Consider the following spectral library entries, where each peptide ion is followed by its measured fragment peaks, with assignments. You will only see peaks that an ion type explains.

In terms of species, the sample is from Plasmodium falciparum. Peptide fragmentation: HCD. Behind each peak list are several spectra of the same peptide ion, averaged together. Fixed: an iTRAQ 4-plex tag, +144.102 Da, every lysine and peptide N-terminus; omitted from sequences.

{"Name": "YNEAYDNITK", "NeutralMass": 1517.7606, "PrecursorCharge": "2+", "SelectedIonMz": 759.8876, "masses": [136.08, 145.11, 200.14, 226.08, 228.13, 230.08, 244.09, 279.10, 280.18, 291.22, 308.17, 315.13, 374.25, 392.26, 393.14, 394.22, 422.22, 505.35, 523.27, 551.26, 594.30, 602.37, 619.39, 622.30, 734.42, 750.89, 785.36, 897.48, 900.39, 968.52, 1014.43, 1097.57, 1194.58, 1211.61], "heights": [40, 56, 4, 4, 6, 4, 6, 3, 7, 100, 18, 5, 4, 47, 4, 2, 10, 9, 10, 28, 2, 3, 26, 25, 11, 3, 5, 11, 11, 10, 8, 4, 2, 7], "annotation": ["imm Y", "cleaved tag", "int NI-CO", "int NE-H2O", "int NI", "int DN", "int NE", "int YD", "a1", "y1", "b1", "int NEA", "y2-H2O", "y2", "int YDN", "a2", "b2", "y3", "a3", "b3", "a4", "y4-NH3", "y4", "b4", "y5", "p-H2O 2+", "b5", "y6", "b6", "y7", "b7", "y8", "y9-NH3", "y9"]}
Conf.: high, 99%

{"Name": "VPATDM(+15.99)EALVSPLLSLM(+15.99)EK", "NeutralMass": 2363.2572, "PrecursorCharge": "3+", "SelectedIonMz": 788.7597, "masses": [145.11, 157.10, 183.15, 185.09, 187.11, 201.12, 211.14, 216.18, 244.18, 263.07, 277.09, 280.17, 291.21, 298.18, 324.23, 385.17, 392.11, 402.25, 411.26, 412.27, 420.26, 495.30, 503.30, 513.32, 567.29, 616.38, 628.34, 661.25, 680.38, 703.41, 767.41, 775.38, 816.50, 840.42, 880.49, 904.42, 911.46, 929.58, 975.46, 1026.63, 1088.54, 1113.66, 1177.66], "heights": [37, 21, 57, 17, 12, 10, 51, 16, 43, 9, 19, 9, 100, 31, 15, 24, 10, 17, 17, 38, 46, 11, 58, 20, 31, 26, 87, 17, 17, 67, 48, 26, 33, 13, 23, 43, 22, 11, 74, 43, 25, 26, 13], "annotation": ["cleaved tag", "int SP-CO", "int PL-CO", "int SP", "int VS", "int LS", "int PL", "a1", "b1", "int DM(+15.99)", "int M(+15.99)E", "int SPL-H2O", "y1", "int SPL", "int PLL", "int PATD", "int DM(+15.99)E", "y2-H2O", "int SPLL", "b3", "y2", "b4-H2O", "y3-CH4SO", "b4", "y3", "y4-CH4SO", "b5", "int PATDM(+15.99)E", "y4", "y5-CH4SO", "y5", "b6", "y6-CH4SO", "b7-CH4SO", "y6", "b7", "b8-CH4SO", "y7-CH4SO", "b8", "y8-CH4SO", "b9", "y9-CH4SO", "y9"]}
Conf.: high, 99%

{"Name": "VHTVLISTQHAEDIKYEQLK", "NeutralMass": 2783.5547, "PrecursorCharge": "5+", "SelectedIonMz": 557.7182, "masses": [145.11, 191.12, 209.10, 216.18, 232.64, 244.18, 291.22, 381.24, 404.30, 453.17, 464.27, 482.28, 514.35, 515.33, 532.36, 548.83, 554.32, 554.64, 563.34, 581.35, 605.38, 631.01, 643.39, 660.02, 661.40, 662.89, 676.43, 694.44, 697.72, 718.40, 718.91, 727.41, 735.41, 762.93, 824.46, 831.46, 886.98], "heights": [24, 10, 6, 6, 5, 5, 39, 11, 24, 8, 48, 6, 6, 18, 10, 22, 8, 30, 42, 14, 100, 9, 6, 39, 13, 18, 13, 16, 13, 6, 7, 19, 7, 42, 21, 36, 8], "annotation": ["cleaved tag", "b2 2+", "int HA", "a1", "b3-H2O 2+", "b1", "y1", "b2", "y2", "int HAED", "b3-H2O", "b3", "y3-H2O", "y3-NH3", "y3", "y6 2+", "p-NH3 5+", "y11 3+", "b4-H2O", "b4", "y7 2+", "y13 3+", "y4-H2O", "y14 3+", "y4", "y8 2+", "b5-H2O", "b5", "y15 3+", "y9-H2O 2+", "y9-H2O 2+ 13C", "y9 2+", "y16 3+", "y10 2+", "y5", "y11 2+", "y12-NH3 2+"]}
Conf.: high, 99%